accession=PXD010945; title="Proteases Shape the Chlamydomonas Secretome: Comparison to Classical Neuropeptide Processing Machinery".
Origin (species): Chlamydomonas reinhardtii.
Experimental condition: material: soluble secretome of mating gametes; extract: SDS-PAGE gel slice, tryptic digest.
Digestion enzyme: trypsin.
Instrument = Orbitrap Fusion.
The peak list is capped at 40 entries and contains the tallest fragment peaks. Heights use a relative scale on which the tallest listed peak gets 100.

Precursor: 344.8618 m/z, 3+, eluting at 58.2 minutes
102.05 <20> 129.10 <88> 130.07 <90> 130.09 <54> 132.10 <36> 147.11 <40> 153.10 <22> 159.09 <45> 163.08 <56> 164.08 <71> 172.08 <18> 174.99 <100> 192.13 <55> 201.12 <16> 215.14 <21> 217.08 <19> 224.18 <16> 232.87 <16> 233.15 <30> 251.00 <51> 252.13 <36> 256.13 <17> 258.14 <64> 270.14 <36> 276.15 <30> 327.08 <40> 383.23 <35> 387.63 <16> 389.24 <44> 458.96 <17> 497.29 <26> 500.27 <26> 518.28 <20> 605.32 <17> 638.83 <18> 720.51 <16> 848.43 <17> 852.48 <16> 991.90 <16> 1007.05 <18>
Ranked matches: {"KLWSELEK": "99%"}
Matched intensity: 35%
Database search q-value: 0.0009
Observed mass: 1031.564 Da
Order not shown by the fragments: K1-W3
Peak annotations: 102.05 -> imm. E; 129.10 -> y1-H2O; 130.09 -> y1-NH3; 147.11 -> y1; 159.09 -> imm. W; 224.18 -> b2-H2O; 258.14 -> y2-H2O; 276.15 -> y2; 389.24 -> y3; 497.29 -> b4-H2O; 500.27 -> y4-H2O; 518.28 -> y4; 605.32 -> y5